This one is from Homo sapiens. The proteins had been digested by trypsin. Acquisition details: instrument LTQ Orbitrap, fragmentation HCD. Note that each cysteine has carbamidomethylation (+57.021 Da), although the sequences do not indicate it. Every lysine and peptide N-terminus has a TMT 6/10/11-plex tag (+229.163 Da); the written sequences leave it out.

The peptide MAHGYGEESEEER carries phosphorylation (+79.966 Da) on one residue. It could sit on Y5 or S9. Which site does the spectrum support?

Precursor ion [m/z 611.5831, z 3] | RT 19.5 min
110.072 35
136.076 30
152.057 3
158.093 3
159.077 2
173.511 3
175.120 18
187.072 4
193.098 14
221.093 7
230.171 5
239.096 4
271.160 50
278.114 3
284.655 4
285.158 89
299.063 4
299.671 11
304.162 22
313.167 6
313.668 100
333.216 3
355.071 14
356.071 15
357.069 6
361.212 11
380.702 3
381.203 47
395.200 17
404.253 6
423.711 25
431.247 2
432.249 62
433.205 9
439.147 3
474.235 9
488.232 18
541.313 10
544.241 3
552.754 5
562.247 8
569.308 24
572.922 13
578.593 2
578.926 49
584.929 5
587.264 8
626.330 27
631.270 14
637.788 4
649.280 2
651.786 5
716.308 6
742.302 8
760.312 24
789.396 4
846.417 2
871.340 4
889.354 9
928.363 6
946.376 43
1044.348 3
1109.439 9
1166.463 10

Result: site S9, MAHGYGEES(+79.97)EEER. Placement on S9 fits b5++ at 395.200, b6++ at 423.711 and b7++ at 488.232; placement on Y5 does not.

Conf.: 99%
Annotated peaks: b4++ 313.668; b3++ 285.158; b2 432.249; precursor-H3PO4+++ 578.926; y8-H3PO4 946.376; immonium H 110.072; immonium Y 136.076; b4 626.330; b6++ 423.711; b3 569.308; y6-H3PO4 760.312; y2 304.162; b7++ 488.232; y1 175.120; b5++ 395.200; internal-GY-CO 193.098; y5-H3PO4 631.270; b1 361.212; a3 541.313; y10-H3PO4 1166.463; y3 433.205; y7-H3PO4 889.354; y9-H3PO4 1109.439; b9-H3PO4++ 587.264; y4 562.247; internal-GY 221.093; a2 404.253; b11-H3PO4++ 716.308; b10-H3PO4++ 651.786; b8++ 552.754; intact tag 230.171; internal-GE 187.072; b5 789.396; y8 1044.348; internal-GYG 278.114; a1 333.216; y4-H2O 544.241; y1-NH3 158.093; internal-GE-CO 159.077; b6 846.417